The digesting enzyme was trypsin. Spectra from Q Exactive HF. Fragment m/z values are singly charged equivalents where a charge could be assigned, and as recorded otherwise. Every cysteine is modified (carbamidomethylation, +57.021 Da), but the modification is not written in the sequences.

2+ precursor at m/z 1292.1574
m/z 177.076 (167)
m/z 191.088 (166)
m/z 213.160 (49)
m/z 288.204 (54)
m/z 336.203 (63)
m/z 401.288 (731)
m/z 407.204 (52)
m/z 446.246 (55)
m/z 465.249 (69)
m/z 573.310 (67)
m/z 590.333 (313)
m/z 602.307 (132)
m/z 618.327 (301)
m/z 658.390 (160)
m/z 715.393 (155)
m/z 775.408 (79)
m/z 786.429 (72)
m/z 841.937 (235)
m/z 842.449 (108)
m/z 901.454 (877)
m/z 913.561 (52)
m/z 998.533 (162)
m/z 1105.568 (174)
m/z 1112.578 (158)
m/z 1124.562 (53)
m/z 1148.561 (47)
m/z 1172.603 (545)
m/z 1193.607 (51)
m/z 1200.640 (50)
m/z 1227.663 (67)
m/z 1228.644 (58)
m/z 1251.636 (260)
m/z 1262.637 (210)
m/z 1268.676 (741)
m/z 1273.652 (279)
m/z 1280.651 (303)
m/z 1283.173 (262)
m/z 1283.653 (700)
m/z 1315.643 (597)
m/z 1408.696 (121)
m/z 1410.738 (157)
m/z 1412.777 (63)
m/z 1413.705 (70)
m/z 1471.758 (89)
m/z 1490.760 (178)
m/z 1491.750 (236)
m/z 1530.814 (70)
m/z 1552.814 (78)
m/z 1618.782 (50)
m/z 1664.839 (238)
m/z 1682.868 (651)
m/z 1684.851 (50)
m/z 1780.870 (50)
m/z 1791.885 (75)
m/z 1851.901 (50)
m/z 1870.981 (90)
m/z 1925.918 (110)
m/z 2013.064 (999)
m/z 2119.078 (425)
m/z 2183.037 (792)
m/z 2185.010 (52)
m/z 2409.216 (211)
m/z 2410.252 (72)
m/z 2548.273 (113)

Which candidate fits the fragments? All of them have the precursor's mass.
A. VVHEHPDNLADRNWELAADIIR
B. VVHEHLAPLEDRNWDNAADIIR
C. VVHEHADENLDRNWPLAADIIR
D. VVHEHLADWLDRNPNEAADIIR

D, i.e. VVHEHLADWLDRNPNEAADIIR.

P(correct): 99%
Marked peaks: 288.204: y(2); 336.203: b(3); 401.288: y(3); 465.249: b(4); 602.307: b(5); 658.390: y(6); 715.393: b(6); 786.429: b(7); 841.937: b(14)++; 901.454: b(8); 998.533: y(9); 1112.578: y(10); 1124.562: y(19)++; 1148.561: b(20)++; 1251.636: y(11)-NH3; 1268.676: y(11); 1283.173: precursor-H2O++; 1283.653: precursor-NH3++; 1315.643: b(11); 1471.758: b(12); 1664.839: b(14)-H2O; 1682.868: b(14); 1780.870: y(15)-NH3; 1851.901: y(16)-NH3; 1925.918: b(16); 2119.078: y(18); 2183.037: b(19); 2409.216: b(21)